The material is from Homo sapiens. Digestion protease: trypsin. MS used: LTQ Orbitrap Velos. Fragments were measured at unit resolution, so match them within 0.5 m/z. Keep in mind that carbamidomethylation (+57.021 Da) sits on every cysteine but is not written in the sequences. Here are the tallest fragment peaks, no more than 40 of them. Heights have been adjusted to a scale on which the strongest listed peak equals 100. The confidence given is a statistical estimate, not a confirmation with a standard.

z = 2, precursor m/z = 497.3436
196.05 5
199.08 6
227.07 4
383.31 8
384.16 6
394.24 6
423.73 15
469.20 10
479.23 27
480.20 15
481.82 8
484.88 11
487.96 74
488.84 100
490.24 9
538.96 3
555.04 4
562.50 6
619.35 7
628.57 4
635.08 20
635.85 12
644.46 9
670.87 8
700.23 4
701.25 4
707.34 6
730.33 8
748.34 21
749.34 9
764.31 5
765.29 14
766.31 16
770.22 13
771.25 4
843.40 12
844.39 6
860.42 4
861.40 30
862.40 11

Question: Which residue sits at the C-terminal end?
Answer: Lysine (K)

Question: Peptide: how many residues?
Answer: 8 residues long.

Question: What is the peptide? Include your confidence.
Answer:
1. K[Label:2H(4)]LEELLIK[Label:2H(4)], probability 99%

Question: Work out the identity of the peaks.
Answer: precursor-H2O++ at 487.96; y7 at 861.40; y6 at 748.34; b7 at 843.40; y7 isotope at 862.40; y4 at 490.24; y6 isotope at 749.34; y5 at 619.35

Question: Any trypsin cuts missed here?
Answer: Zero missed sites.

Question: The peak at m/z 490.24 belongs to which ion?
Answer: Peak at m/z 490.24, assigned y4: the last 4 residues (LLIK), charge 1+.